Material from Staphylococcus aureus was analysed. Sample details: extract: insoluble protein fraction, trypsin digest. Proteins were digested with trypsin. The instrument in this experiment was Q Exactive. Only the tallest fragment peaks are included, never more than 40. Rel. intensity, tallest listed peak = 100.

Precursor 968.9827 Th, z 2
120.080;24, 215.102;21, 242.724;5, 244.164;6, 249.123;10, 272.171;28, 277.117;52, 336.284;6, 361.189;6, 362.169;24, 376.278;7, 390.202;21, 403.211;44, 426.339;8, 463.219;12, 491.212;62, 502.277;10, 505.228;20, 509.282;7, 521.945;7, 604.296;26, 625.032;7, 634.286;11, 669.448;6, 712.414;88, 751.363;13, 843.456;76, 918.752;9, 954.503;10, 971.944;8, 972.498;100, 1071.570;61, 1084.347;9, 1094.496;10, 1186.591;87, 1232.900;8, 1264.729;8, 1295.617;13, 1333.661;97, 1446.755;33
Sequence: DVFELFDVEMPIVMPR, 0.99
Mods: none; Monoisotopic mass: 1935.9474 Da; Mass error: +1.8 ppm; Matched intensity: 87%; Backbone bonds with an ion: 12 of 15; From protein: Putative cysteine ligase BshC (bshC, Q99UT3); Protein positions: 361-376; Precursor neutral mass: 1935.951 Da; Order taken from the database: D1-V2, P11-I12, P15-R16
Ion assignments: 272.171 y2, 403.211 y3, 502.277 y4, 712.414 y6, 843.456 y7, 972.498 y8, 1071.570 y9, 1186.591 y10, 1333.661 y11, 1446.755 y12, 215.102 b2, 362.169 b3, 491.212 b4, 604.296 b5, 751.363 b6, 1094.496 b9, 463.219 a4, 249.123 internal-FE-CO, 277.117 internal-FE, 390.202 internal-FEL, 505.228 internal-ELFD, 120.080 Imm-F